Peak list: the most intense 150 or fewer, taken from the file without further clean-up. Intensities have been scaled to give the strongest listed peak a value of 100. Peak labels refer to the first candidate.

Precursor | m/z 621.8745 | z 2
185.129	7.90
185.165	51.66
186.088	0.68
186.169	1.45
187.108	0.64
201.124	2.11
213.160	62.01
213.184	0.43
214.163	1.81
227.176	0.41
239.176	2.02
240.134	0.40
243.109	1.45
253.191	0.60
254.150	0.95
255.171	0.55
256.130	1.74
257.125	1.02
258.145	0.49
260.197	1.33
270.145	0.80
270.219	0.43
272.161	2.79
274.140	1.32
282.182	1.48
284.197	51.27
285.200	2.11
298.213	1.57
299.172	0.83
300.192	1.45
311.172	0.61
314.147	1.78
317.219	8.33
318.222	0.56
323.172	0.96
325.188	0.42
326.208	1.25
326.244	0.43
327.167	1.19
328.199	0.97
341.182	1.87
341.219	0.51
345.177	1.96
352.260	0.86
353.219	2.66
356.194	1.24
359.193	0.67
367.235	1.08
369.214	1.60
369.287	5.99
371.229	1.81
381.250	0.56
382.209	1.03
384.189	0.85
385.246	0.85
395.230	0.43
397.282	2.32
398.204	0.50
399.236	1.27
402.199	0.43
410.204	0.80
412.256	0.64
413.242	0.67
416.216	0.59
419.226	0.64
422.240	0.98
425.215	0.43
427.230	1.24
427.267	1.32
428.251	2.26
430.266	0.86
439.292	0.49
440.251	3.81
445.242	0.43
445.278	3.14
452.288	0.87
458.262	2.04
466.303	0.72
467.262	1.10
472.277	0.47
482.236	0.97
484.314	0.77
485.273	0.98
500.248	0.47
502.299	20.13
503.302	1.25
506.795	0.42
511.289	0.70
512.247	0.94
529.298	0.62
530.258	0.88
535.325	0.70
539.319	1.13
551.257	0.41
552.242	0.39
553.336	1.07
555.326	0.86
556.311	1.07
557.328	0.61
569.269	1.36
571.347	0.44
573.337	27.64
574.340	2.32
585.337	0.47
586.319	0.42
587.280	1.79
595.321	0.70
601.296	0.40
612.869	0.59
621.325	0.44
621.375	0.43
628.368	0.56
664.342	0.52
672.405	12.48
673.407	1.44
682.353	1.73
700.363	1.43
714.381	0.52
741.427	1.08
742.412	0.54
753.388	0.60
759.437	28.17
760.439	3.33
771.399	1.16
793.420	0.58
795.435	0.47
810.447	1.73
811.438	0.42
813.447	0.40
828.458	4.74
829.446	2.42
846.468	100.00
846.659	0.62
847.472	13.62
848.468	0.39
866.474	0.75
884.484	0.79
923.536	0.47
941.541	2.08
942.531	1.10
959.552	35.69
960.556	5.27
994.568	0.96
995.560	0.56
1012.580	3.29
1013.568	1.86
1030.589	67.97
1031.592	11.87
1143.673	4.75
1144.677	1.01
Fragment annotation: 185.129 -> LA internal | 185.165 -> a2 | 186.088 -> GQ internal | 186.169 -> a2 M+1 | 187.108 -> SV internal | 201.124 -> IS internal | 213.160 -> b2 | 214.163 -> b2 M+1 | 240.134 -> SVA-18 internal | 243.109 -> GQG internal | 254.150 -> AIS-18 internal | 256.130 -> SSV-18 internal | 257.125 -> AGQ internal | 258.145 -> SVA internal | 260.197 -> y2 | 272.161 -> AIS internal | 274.140 -> SSV internal | 284.197 -> b3 | 285.200 -> b3 M+1 | 298.213 -> LAI internal | 299.172 -> QGL internal | 300.192 -> y3-17 | 314.147 -> AGQG internal | 317.219 -> y3 | 318.222 -> y3 M+1 | 345.177 -> SSVA internal | 356.194 -> VAGQ internal | 359.193 -> AISS internal | 369.287 -> a4 | 385.246 -> LAIS internal | 397.282 -> b4 | 427.267 -> y4-18 | 428.251 -> y4-17 | 445.278 -> y4 | 466.303 -> b5-18 | 484.314 -> b5 | 485.273 -> y5-17 | 502.299 -> y5 | 503.302 -> y5 M+1 | 506.795 -> y11-18(2+) | 553.336 -> b6-18 | 556.311 -> y6-17 | 571.347 -> b6 | 573.337 -> y6 | 574.340 -> y6 M+1 | 612.869 -> p-18(2+) | 672.405 -> y7 | 673.407 -> y7 M+1 | 741.427 -> y8-18 | 742.412 -> y8-17 | 759.437 -> y8 | 760.439 -> y8 M+1 | 828.458 -> y9-18 | 829.446 -> y9-17 | 846.468 -> y9 | 847.472 -> y9 M+1 | 848.468 -> y9 M+2 | 941.541 -> y10-18 | 942.531 -> y10-17 | 959.552 -> y10 | 960.556 -> y10 M+1 | 1012.580 -> y11-18 | 1013.568 -> y11-17 | 1030.589 -> y11 | 1031.592 -> y11 M+1 | 1143.673 -> y12 | 1144.677 -> y12 M+1
Likeliest peptide: VLAISSVAGQGLK - 99%
Mods: none; Elemental formula: C55H99N15O17; Calculated monoisotopic mass: 1241.7343 Da; Explained intensity: 89%; Bonds covered: 11 of 12; Species: Chlorobaculum tepidum

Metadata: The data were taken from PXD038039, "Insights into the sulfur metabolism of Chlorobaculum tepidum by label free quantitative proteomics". The analysed material came from Chlorobaculum tepidum TLS. Digestion was done with trypsin. Fragmentation technique: HCD.